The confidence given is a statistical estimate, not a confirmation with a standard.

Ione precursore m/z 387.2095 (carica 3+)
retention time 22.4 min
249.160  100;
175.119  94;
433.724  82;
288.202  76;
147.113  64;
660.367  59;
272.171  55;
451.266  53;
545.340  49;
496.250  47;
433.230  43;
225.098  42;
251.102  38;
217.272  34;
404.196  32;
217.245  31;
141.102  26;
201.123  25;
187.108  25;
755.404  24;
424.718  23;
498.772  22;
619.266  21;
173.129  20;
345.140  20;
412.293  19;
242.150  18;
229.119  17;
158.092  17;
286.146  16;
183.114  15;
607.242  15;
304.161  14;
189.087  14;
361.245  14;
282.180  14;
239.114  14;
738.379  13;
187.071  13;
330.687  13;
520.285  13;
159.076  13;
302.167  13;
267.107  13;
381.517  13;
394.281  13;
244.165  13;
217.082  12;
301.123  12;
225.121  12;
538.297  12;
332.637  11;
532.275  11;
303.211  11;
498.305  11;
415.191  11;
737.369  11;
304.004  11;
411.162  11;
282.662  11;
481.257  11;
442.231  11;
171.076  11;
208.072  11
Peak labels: 147.113 is y(1) | 249.160 is a(2) | 361.245 is y(3) | 433.230 is y(7)-H2O^2+ | 433.724 is y(7)-NH3^2+ | 442.231 is y(7)^2+ | 498.305 is y(4) | 498.772 is y(8)^2+ | 738.379 is y(6)-NH3 | 755.404 is y(6)
Call: YLQQEHTIK (confidence 0.99)
Monoisotopic mass: 1158.6033 Da
Bond coverage: 6 of 8
Protein: Coiled-coil domain containing 186 (CCDC186, F1MFA7)
Protein positions: 203-211
Protein's organism: Bos taurus
Observed mass: 1158.607 Da

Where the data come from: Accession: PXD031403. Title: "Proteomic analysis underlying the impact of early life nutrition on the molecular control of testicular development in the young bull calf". organism=Bos taurus. Testis tissue homogenized, digested with PreOmics iST kit; label-free DDA on Q Exactive HF-X with M-Class UPLC, C18 column, 85 min gradient. The sample: material: testes parenchyma. The protease here was trypsin. The fragments were produced by HCD.